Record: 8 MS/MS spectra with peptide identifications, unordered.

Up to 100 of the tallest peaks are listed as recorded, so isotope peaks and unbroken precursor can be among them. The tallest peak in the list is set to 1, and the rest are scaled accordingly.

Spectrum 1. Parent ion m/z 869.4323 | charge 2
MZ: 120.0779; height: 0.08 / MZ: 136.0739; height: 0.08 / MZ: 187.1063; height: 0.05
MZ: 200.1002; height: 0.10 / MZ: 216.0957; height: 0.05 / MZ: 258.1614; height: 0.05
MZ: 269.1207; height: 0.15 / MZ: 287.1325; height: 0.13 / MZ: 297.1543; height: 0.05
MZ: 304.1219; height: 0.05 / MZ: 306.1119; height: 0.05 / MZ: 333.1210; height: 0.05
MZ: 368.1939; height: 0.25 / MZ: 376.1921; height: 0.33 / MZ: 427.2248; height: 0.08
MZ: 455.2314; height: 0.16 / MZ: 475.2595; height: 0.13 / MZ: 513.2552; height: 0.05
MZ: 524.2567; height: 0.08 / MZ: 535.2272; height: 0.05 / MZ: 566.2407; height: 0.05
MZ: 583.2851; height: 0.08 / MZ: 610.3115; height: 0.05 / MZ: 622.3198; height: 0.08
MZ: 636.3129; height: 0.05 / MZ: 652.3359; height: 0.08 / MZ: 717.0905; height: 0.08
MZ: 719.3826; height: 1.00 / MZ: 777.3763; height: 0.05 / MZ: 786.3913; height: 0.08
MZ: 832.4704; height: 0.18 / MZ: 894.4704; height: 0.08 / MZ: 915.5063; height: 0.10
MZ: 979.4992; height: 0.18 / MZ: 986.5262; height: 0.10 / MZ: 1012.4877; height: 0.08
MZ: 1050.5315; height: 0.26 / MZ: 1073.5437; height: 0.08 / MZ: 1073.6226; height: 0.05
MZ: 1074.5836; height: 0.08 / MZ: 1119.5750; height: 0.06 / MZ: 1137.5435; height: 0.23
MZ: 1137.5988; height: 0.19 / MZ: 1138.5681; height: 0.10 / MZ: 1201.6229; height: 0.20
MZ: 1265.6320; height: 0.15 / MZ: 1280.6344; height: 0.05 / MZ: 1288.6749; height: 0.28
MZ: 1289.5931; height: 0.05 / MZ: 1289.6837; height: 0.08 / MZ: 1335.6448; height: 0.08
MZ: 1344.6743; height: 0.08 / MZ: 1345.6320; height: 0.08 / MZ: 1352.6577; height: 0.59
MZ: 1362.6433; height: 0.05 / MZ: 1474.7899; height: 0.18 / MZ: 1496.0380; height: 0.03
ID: AQSVSQSAM[+15.9949]LPFVSNR - firm
Peak assignments: y6 (719.38); y12 (1352.66); y3 (376.19); y9 (1050.53); b4-H2O (368.19); y11-CH4SO (1201.62); y7 (832.47); y8 (979.50); b5-H2O (455.23); y11 (1265.63); b3-H2O (269.12); b3 (287.13); y4 (475.26); b2 (200.10); y8-CH4SO (915.51); immonium F (120.08); b6-H2O (583.29); y5 (622.32); y12-NH3 (1335.64); b13-H2O (1344.67); b13-NH3 (1345.63); y10-H2O (1119.58); internal-SV (187.11); internal-QS (216.10); internal-SAM[+15.9949] (306.11); b13 (1362.64)

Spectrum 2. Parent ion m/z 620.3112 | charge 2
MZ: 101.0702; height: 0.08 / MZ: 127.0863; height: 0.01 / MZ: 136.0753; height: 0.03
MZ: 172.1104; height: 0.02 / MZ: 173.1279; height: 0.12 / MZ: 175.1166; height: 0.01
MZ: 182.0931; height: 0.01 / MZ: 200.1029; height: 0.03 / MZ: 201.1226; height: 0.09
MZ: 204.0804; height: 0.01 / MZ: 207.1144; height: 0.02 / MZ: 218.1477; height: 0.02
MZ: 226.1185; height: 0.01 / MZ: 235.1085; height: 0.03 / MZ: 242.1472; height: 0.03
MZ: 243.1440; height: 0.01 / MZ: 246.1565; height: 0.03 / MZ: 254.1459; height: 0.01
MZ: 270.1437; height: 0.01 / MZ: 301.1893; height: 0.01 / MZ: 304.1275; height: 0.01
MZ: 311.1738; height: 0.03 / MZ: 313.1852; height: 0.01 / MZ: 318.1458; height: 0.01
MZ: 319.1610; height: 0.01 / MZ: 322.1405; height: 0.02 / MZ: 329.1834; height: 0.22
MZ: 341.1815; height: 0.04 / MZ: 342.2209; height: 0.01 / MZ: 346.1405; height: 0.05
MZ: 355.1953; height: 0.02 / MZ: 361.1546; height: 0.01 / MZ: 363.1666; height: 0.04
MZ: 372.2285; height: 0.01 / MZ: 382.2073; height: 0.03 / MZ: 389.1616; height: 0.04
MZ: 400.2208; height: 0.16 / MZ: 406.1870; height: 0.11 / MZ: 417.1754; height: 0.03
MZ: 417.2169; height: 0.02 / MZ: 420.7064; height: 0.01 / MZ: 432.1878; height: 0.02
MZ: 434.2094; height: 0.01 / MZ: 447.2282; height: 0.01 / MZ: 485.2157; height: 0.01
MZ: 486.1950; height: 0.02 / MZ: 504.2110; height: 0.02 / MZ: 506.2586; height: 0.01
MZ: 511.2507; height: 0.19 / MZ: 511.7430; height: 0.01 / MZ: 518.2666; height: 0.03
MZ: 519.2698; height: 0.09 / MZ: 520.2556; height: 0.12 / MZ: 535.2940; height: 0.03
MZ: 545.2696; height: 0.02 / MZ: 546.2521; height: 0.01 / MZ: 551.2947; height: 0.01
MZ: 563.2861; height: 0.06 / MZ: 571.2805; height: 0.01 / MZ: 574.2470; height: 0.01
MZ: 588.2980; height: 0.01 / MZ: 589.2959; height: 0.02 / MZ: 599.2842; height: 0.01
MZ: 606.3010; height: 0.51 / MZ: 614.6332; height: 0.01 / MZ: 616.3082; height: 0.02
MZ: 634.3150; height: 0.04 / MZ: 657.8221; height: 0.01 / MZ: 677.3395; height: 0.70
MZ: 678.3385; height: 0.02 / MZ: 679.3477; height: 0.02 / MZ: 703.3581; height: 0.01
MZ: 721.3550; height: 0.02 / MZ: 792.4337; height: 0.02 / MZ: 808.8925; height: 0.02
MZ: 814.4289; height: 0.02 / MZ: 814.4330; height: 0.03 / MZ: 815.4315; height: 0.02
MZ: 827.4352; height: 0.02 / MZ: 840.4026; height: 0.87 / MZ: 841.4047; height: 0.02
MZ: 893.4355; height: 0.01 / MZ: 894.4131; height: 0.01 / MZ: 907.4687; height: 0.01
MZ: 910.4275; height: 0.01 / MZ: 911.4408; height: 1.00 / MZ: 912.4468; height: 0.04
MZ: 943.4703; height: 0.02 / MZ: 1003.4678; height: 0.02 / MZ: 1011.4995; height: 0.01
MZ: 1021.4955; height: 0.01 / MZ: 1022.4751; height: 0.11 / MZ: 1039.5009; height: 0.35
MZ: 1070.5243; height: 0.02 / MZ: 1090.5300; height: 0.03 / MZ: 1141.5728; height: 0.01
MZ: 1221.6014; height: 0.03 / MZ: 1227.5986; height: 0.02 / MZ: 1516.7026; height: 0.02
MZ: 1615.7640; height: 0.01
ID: SLQAYASLC[+57.0215]AR - firm
Peak assignments: y8 (911.44); y7 (840.40); y6 (677.34); y5 (606.30); y9 (1039.50); b3 (329.18); y9-H2O++ (511.25); b4 (400.22); a2 (173.13); y9++ (520.26); y9-NH3 (1022.48); y3 (406.19); b2 (201.12); y4 (519.27); immonium Q (101.07); b5 (563.29); b6 (634.32); y3-NH3 (389.16); y8 iso1 (912.45); internal-QAY (363.17); internal-AY (235.11); internal-QA (200.10); b3-H2O (311.17); immonium Y (136.08); y2 (246.16); b4-H2O (382.21); internal-YAS (322.14); internal-ASLC[+57.0215] (432.19); b6-H2O (616.31); internal-AY-CO (207.11); b5-H2O (545.27); b7 (721.36); y7 iso1 (841.40); y6 iso1 (678.34); y9-NH3++ (511.74); y5-H2O (588.30); y9-H2O (1021.50); y1 (175.12); a3 (301.19); internal-YAS-H2O (304.13); b5-NH3 (546.25); y8-NH3 (894.41); y7++ (420.71); y8-H2O (893.44); internal-LQA (313.19); internal-SLC[+57.0215] (361.15)

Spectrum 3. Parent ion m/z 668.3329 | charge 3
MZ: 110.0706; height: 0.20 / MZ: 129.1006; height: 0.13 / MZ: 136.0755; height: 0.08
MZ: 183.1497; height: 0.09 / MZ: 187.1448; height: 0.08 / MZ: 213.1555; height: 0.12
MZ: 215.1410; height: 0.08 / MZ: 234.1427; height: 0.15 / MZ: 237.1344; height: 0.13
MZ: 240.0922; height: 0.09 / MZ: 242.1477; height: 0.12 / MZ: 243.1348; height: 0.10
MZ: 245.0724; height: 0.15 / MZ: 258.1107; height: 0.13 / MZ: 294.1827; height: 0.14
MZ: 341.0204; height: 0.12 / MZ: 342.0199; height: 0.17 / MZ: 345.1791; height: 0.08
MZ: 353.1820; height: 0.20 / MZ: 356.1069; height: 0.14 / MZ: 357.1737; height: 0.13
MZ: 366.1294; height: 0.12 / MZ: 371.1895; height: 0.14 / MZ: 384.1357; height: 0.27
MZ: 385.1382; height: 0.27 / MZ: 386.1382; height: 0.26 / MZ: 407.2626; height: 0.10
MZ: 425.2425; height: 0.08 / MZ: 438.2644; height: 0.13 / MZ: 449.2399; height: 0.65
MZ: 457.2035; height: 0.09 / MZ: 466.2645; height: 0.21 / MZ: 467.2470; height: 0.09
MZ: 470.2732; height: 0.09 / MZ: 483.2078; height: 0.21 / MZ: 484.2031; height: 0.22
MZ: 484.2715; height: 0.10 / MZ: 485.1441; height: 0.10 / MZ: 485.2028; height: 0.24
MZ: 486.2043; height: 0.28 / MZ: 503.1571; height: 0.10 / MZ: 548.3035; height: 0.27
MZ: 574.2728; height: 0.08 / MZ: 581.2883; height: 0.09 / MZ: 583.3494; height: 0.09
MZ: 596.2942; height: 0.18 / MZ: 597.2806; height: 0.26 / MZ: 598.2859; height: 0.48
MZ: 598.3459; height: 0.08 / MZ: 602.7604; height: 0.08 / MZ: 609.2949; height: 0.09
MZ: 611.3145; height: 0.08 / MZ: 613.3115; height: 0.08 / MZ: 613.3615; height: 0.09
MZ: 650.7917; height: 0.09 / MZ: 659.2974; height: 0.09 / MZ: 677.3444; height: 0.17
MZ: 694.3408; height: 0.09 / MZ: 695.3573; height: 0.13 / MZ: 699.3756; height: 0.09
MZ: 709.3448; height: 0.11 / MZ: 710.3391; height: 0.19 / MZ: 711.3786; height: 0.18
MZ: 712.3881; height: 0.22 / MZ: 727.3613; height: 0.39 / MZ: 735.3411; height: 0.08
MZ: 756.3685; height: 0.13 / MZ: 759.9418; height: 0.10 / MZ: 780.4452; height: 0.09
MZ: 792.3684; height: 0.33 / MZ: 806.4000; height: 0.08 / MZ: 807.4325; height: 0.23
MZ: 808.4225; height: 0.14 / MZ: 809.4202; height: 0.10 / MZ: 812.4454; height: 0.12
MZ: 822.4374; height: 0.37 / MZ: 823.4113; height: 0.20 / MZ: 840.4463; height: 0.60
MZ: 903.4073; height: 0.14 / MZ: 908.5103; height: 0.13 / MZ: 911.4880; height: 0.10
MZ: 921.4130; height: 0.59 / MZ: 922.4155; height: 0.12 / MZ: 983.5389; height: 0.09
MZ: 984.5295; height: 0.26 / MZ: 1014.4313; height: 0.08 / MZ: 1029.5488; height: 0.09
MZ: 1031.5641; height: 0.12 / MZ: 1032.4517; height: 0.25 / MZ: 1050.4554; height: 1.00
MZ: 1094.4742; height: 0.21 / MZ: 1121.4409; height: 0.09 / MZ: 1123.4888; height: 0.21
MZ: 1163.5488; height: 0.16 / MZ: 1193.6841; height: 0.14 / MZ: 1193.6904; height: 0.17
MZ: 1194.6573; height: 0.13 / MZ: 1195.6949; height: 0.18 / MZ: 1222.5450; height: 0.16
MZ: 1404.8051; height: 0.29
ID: EQLIENLIEEDEVSQSK - firm
Peak assignments: y9 (1050.46); y4 (449.24); b7 (840.45); y8 (921.41); b6 (727.36); b7-H2O (822.44); y7 (792.37); y5 (548.30); y9-H2O (1032.45); b4-H2O (466.26); b3-H2O (353.18); b7-NH3 (823.41); b6-NH3 (710.34); b5-NH3 (596.29); y6 (677.34); y10 (1163.55); y2 (234.14); b3 (371.19); y8-H2O (903.41); internal-IEN (357.17); y1-H2O (129.10); b2 (258.11); y8 iso1 (922.42); a7 (812.45); internal-QL (242.15); b6-H2O (709.34); b4 (484.27); internal-EEDE (503.16); internal-IE (243.13); b4-NH3 (467.25); b5 (613.31); y3-NH3 (345.18)

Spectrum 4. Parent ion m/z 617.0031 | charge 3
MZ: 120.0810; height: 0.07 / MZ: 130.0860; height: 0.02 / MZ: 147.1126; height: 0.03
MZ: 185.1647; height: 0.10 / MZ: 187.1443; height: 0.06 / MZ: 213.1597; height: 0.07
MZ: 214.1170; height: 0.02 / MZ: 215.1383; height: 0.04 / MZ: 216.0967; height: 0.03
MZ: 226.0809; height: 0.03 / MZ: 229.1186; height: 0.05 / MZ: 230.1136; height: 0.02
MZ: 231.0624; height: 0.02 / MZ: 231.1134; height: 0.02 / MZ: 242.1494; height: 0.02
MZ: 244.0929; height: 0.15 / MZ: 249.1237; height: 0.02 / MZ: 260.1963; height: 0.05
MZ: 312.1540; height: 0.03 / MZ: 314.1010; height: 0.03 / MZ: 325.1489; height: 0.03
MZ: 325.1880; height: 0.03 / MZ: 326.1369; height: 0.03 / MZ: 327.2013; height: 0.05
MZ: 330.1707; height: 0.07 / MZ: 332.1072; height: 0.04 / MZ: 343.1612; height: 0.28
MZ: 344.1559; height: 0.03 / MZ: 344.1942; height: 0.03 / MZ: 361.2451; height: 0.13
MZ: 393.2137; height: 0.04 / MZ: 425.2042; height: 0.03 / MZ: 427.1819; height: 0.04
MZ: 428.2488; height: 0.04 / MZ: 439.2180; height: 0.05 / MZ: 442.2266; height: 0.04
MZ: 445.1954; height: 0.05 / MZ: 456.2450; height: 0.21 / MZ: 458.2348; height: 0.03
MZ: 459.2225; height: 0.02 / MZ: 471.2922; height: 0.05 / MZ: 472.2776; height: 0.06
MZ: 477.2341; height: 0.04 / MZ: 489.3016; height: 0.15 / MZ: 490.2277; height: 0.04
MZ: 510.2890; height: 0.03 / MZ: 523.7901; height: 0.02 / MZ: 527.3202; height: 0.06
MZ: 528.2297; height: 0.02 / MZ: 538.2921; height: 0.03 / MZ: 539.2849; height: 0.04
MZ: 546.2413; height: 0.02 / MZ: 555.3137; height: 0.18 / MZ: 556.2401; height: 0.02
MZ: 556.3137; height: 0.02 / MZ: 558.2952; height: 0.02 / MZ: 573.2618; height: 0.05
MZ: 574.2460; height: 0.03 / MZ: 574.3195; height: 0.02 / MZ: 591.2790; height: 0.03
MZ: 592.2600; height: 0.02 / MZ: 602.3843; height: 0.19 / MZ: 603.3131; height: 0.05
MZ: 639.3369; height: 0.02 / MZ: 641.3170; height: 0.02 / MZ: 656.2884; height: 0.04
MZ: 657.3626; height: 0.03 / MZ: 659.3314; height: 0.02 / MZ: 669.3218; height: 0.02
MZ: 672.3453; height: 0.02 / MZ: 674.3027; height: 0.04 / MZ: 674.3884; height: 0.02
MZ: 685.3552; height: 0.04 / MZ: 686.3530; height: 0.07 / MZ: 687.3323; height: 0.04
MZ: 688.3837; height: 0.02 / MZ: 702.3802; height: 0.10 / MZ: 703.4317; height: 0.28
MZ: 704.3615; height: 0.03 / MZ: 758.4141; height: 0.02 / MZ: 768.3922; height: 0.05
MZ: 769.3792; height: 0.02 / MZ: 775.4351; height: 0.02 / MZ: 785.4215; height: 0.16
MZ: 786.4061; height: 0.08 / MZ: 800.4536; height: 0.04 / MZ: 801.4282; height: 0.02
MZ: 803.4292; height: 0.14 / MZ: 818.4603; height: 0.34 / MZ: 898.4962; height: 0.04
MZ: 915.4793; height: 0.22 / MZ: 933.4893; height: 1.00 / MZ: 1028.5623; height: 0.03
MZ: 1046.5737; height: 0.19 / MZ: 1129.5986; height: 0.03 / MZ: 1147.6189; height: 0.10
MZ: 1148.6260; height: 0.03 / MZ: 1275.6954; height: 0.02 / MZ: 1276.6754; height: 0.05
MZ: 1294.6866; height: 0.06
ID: LVNEVFTIDDTLQTLK - firm
Peak assignments: y8 (933.49); y7 (818.46); y6 (703.43); internal-VNE (343.16); y8-H2O (915.48); b4 (456.25); y5 (602.38); y9 (1046.57); b5 (555.31); b7-H2O (785.42); internal-NE (244.09); y4 (489.30); b7 (803.43); y3 (361.25); y10 (1147.62); b6 (702.38); a2 (185.16); b7-NH3 (786.41); b2 (213.16); immonium F (120.08); a5 (527.32); y11 (1294.69); y4-NH3 (472.28); internal-TI-CO (187.14); y4-H2O (471.29); internal-TIDD (445.20); b4-NH3 (439.22); y11-H2O (1276.68); y2 (260.20); b3 (327.20); internal-EV (229.12); internal-DDT (332.11); internal-NEVF (490.23); b8-H2O (898.50); internal-EVFT (477.23); internal-VNEV (442.23); y7-H2O (800.45); a4 (428.25); b6-NH3 (685.36); internal-TI (215.14); y9-H2O (1028.56); y1 (147.11); internal-VNE-H2O (325.15); internal-NE-CO (216.10); b5-NH3 (538.29); internal-NE-H2O (226.08); y10-H2O (1129.60); y10 iso1 (1148.63); internal-DD (231.06); internal-FT (249.12); internal-LQ (242.15); internal-QT (230.11); y10++ (574.32); a6 (674.39); internal-VN (214.12); y9++ (523.79); y7-NH3 (801.43); y11-NH3++ (639.34); b5 iso1 (556.31); a7 (775.44); y1-NH3 (130.09); internal-FT-H2O (231.11)

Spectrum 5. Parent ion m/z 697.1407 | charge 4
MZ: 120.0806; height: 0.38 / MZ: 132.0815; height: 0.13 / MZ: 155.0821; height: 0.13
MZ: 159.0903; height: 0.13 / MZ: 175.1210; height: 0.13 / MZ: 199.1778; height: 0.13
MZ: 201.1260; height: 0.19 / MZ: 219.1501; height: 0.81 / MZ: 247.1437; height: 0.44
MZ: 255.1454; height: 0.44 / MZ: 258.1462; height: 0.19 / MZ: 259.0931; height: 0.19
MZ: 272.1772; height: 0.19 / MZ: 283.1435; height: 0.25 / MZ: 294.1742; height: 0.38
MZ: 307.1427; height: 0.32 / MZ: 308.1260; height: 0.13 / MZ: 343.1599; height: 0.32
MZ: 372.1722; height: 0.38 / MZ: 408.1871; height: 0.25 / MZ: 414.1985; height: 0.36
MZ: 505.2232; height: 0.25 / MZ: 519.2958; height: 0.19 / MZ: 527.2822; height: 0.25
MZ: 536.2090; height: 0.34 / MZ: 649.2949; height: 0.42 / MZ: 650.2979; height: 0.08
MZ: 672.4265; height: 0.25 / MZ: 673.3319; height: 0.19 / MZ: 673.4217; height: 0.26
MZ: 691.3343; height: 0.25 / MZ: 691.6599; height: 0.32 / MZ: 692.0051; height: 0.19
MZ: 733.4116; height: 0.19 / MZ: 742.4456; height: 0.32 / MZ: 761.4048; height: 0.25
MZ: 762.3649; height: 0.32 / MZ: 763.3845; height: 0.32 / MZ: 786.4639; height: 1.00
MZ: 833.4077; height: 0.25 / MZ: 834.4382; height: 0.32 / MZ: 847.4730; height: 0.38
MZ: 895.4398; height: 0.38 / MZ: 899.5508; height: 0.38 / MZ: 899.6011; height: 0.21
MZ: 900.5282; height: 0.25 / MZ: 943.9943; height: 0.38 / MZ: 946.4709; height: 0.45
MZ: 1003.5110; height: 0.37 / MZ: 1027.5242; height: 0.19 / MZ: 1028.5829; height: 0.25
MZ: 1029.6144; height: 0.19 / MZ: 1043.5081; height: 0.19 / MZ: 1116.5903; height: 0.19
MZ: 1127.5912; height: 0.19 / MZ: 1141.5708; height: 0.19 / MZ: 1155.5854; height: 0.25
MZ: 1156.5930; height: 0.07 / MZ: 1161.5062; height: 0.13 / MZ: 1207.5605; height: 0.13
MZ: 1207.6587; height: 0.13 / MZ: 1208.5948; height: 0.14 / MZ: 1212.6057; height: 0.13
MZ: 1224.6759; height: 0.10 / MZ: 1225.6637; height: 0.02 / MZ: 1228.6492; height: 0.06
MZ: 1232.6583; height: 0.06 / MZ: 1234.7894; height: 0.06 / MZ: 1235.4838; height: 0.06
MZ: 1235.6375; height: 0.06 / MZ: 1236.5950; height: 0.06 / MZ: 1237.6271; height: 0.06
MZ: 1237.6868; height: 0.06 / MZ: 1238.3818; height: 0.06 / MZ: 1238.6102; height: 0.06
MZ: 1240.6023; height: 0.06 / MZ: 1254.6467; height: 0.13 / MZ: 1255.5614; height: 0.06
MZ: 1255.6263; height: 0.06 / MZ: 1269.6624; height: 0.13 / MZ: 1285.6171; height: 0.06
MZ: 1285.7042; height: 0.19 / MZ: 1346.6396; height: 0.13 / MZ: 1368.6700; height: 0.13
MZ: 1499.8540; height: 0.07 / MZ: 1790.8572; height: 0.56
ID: FVEEIIIHEKYVSGLEINDIALIK - good
Peak assignments: y7 (786.46); a2 (219.15); b2 (247.14); y8 (899.55); immonium F (120.08); internal-EEI (372.17); b16++ (943.99); internal-NDIA (414.20); internal-IND (343.16); b4 (505.22); y6 (672.43); y9 (1028.58); y12 (1285.70); b22-H2O++ (1254.65)

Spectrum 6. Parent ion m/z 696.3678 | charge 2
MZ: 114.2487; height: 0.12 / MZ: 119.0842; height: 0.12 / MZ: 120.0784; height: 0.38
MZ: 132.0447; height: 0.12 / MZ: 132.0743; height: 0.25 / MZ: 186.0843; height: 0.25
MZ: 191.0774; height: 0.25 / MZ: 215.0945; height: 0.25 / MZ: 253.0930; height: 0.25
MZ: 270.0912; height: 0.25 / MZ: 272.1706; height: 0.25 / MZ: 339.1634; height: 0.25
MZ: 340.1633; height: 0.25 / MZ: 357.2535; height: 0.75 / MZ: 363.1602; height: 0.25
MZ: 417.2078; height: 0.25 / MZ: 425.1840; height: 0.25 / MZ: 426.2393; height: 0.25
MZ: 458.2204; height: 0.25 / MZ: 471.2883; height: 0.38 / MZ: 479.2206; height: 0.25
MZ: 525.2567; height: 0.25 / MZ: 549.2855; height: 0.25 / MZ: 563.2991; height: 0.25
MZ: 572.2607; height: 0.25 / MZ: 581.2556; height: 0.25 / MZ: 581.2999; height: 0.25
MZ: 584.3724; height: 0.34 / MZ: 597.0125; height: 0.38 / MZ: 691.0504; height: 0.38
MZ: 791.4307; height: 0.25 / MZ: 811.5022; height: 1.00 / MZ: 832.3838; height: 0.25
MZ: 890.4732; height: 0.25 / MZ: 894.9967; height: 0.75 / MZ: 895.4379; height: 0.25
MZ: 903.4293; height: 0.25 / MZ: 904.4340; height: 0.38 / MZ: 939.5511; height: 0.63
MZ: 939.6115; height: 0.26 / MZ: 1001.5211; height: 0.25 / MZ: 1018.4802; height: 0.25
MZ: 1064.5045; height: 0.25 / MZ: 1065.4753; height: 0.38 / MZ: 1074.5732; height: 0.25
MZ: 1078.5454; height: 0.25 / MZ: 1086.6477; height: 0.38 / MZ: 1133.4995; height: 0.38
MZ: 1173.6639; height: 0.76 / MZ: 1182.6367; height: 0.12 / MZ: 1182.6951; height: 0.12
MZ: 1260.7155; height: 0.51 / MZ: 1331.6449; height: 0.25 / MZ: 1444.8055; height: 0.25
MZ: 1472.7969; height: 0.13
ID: MSSFQLNLNPLK - firm
Peak assignments: y7 (811.50); y10 (1173.66); y3 (357.25); y8 (939.55); y11 (1260.72); immonium F (120.08); y4 (471.29); b8-NH3 (904.43); y9 (1086.65); y5 (584.37); b8-H2O (903.43); b9-NH3 (1018.48)

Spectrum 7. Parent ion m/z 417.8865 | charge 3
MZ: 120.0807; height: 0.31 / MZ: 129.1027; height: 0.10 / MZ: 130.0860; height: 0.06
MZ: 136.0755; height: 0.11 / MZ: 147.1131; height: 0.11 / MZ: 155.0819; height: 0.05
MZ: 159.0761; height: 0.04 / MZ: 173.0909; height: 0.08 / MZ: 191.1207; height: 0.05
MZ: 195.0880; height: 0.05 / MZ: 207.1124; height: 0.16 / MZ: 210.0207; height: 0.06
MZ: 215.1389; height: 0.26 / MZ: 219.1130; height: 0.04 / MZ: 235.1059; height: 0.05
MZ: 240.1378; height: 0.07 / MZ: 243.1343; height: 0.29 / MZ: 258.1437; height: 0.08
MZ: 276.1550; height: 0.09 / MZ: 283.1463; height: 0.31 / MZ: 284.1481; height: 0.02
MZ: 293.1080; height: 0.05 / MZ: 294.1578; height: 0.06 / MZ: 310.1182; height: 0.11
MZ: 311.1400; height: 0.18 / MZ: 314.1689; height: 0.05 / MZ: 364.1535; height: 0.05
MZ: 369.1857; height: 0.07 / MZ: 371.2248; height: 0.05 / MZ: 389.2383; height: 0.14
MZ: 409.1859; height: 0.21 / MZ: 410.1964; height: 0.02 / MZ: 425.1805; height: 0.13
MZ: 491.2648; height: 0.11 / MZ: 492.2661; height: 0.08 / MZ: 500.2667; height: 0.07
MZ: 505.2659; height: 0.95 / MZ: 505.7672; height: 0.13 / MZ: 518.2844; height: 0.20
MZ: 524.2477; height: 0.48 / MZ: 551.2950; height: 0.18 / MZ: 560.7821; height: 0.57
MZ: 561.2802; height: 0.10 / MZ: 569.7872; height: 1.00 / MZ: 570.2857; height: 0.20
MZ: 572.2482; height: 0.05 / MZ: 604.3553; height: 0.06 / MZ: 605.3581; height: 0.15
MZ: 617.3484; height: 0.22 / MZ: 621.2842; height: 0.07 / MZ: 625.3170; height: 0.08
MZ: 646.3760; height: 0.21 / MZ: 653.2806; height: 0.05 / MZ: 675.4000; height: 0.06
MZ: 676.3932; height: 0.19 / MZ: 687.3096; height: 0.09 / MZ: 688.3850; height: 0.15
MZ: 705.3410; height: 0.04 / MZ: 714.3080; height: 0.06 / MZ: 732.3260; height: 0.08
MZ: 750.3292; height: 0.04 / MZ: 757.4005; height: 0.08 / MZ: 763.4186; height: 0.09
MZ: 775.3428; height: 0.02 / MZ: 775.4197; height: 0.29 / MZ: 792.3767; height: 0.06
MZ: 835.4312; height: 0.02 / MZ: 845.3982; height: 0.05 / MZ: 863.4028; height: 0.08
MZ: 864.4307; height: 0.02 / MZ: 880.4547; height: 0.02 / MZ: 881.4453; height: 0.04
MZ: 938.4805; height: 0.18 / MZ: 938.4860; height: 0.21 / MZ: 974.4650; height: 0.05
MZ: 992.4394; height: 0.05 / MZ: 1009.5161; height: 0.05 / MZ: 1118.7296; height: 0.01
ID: IEAYEKELEK - firm
Peak assignments: y9++ (569.79); y8++ (505.27); y9-H2O++ (560.78); y6 (775.42); b2 (243.13); a2 (215.14); y5 (646.38); y9++ iso1 (570.29); y4 (518.28); y7 (938.48); internal-AY-CO (207.11); y3 (389.24); y8++ iso1 (505.77); y1 (147.11); immonium Y (136.08); y1-H2O (129.10); y9-H2O++ iso1 (561.28); y2 (276.16); y2-H2O (258.14); b7 (863.40); y6-H2O (757.40); y4-H2O (500.27); y1-NH3 (130.09); internal-AY (235.11); b7-H2O (845.40); y8 (1009.52); b3 (314.17); y3-H2O (371.22)

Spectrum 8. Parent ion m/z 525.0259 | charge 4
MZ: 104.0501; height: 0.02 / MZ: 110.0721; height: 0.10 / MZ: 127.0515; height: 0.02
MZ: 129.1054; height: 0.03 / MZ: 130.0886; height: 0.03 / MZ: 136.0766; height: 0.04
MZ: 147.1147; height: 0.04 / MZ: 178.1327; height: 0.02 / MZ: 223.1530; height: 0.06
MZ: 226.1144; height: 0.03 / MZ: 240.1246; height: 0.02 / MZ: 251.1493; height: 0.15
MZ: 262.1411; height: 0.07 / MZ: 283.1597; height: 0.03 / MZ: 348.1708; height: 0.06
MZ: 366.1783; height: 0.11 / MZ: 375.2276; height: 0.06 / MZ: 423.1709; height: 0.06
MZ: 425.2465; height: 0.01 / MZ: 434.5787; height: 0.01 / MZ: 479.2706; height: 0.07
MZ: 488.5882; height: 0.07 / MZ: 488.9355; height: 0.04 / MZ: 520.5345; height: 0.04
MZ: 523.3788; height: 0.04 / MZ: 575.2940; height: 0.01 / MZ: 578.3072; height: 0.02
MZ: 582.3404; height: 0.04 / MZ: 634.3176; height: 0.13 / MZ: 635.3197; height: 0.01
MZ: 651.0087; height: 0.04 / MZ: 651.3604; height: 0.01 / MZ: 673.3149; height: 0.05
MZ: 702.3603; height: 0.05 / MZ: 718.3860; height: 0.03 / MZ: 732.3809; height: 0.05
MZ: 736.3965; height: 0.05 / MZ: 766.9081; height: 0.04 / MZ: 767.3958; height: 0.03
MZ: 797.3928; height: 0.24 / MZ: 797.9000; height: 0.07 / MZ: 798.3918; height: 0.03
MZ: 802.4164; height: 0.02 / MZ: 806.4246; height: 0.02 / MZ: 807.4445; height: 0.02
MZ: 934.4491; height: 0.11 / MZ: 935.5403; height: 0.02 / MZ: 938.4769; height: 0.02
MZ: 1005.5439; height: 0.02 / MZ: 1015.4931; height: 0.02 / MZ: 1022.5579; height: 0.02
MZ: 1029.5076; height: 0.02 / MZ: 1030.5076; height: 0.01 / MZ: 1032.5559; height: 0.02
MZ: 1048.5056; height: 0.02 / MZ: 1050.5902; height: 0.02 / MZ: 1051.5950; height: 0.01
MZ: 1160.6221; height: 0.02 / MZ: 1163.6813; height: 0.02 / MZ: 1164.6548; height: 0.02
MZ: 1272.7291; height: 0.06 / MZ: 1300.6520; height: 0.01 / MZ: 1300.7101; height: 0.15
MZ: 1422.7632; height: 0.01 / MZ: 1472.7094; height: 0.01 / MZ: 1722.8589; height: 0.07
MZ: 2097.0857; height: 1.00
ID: HLDKAEKDILHYMQIDK - firm
Peak assignments: parent (2097.09); y6 (797.39); b11 (1300.71); b2 (251.15); y5 (634.32); b3 (366.18); y7 (934.45); immonium H (110.07); b14 (1722.86); y2 (262.14); b12+++ (488.59); b3-H2O (348.17); internal-YMQ (423.17); a2 (223.15); y3 (375.23); y11++ (702.36); b12++ (732.38); immonium Y (136.08); y1 (147.11); parent-H2O++++ (520.53); b16+++ (651.01); y12++ (766.91); y1-NH3 (130.09); b5++ (283.16); y6 iso1 (798.39); y13++ (802.42); y8-H2O (1029.51); y9 (1160.62); immonium M (104.05); b9-H2O (1032.56); y8-H2O iso1 (1030.51); y5 iso1 (635.32)

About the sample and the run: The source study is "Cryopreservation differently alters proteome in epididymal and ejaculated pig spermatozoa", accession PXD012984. The sample under study is from Sus scrofa domesticus. The study compares the proteome of fresh and frozen-thawed boar spermatozoa taken from the cauda epididymis and from the ejaculate of the same boars, which differ in how well they survive freezing. Four sperm sources (fresh and frozen-thawed, epididymal and ejaculated) were quantified by SWATH with three technical replicates each. Experimental condition: material: spermatozoa. Protease used: trypsin. Tandem mass spectra were obtained on TripleTOF 5600.